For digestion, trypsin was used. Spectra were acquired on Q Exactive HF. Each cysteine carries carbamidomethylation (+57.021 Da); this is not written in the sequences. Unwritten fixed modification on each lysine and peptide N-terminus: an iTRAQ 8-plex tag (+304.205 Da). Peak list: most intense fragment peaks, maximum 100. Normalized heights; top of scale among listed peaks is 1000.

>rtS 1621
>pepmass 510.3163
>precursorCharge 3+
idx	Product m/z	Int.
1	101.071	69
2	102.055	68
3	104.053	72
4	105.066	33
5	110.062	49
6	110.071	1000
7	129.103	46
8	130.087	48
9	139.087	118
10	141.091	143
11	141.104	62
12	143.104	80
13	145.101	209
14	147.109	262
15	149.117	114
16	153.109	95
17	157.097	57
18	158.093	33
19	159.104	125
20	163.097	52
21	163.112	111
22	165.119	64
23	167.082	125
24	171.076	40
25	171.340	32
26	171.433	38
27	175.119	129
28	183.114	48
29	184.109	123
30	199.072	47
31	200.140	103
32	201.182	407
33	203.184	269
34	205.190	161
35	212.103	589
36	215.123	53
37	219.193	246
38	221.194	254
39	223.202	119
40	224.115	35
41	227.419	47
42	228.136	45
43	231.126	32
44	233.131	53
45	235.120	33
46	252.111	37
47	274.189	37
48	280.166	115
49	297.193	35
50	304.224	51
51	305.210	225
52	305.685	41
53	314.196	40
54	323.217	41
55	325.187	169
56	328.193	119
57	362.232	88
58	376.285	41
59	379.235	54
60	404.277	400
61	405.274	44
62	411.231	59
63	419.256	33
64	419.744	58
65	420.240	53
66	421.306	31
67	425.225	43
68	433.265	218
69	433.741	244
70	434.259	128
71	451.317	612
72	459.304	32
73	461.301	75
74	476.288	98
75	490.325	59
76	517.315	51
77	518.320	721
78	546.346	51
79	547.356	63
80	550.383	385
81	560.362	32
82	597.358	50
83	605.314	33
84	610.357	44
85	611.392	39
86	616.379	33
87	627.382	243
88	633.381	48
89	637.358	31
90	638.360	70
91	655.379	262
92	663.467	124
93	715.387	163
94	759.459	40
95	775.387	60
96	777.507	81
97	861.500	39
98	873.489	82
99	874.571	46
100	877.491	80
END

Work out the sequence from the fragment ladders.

The precursor m/z of 510.3163 at charge 3+ translates to a neutral mass of 1527.927 Da.

The y ladder begins at 19.018 (water plus a proton) and is read from the C-terminus:
y1 451.317: +432.299 = K(+304.21)
y2 550.383: +99.066 = V
y3 663.467: +113.084 = L/I
y4 777.507: +114.040 = N
y5 874.571: +97.064 = P
What remains between the final y ion and the whole peptide (MH+)? 654.36 = residues left unassigned

Starting from a proton (1.007), the b series reads from the N-terminus:
b1 404.277: +403.270 = V with the terminal +304.21
b2 518.320: +114.043 = N
b3 655.379: +137.059 = H

VNHPNIVK is the matched peptide, and its calculated mass is 1527.935 Da. Telling L from I takes more than these masses.

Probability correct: 99%
Annotated peaks: 110.07 [imm H], 305.21 [tag ion], 325.19 [internal-PNI], 328.19 [b3++], 376.29 [a1], 404.28 [b1], 425.23 [b5-NH3++], 433.74 [b5++], 451.32 [y1], 490.33 [a2], 518.32 [b2], 550.38 [y2], 627.38 [a3], 638.36 [b3-NH3], 655.38 [b3], 663.47 [y3], 777.51 [y4], 874.57 [y5]